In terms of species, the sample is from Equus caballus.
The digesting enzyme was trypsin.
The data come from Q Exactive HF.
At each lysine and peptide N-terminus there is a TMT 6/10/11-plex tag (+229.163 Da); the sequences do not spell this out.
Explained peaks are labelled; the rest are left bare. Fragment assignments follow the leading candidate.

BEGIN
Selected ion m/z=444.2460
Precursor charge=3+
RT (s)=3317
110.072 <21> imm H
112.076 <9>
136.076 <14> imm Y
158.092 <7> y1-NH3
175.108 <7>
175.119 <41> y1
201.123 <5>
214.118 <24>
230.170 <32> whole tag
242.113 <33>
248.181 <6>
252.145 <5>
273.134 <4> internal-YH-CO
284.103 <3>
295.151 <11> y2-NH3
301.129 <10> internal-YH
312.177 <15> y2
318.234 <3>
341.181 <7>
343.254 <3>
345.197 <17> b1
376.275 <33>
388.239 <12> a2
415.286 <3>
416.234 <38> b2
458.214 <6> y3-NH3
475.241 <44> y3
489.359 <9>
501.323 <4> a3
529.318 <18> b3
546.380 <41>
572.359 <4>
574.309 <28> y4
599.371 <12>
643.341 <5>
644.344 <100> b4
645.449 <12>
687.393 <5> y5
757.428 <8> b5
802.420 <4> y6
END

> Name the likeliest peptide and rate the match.
DALDIVYHR
How sure: very strong

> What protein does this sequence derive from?
Nebulin (NEB, F6U1P4), residues 6494 to 6502.